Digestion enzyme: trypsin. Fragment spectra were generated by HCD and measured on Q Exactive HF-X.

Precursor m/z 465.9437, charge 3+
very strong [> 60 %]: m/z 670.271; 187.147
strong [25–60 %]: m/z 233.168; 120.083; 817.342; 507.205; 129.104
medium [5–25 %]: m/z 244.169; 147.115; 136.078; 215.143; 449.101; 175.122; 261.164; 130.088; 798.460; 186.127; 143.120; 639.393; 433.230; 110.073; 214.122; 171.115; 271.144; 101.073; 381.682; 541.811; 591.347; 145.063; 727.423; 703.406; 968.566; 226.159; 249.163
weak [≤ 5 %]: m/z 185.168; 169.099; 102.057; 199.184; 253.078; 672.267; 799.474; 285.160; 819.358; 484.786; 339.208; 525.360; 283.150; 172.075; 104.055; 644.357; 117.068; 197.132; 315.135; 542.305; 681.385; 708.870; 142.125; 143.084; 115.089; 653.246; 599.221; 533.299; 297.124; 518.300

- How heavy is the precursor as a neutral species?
  1394.809 Da, i.e. (m/z − 1.00728) × 3.

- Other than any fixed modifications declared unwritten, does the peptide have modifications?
  Negative.

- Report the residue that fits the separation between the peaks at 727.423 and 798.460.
  The gap is 71.037, which matches alanine (A), residue mass 71.037.

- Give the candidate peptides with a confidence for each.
  TIVNGLASDHLKK (99%)

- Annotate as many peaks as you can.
  147.115 (y1), 525.360 (y4), 727.423 (y6), 798.460 (y7), 968.566 (y9), 484.786 (y9^2+), 541.811 (y10^2+), 591.347 (y11^2+), 215.143 (b2), 129.104 (y1-H2O), 130.088 (y1-NH3), 533.299 (y10-NH3^2+), 197.132 (b2-H2O), 187.147 (a2), 271.144 (VNG internal), 285.160 (NGL internal), 110.073 (imm. H)

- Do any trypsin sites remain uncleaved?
  The missed-cleavage count is 1, with no cut after K12.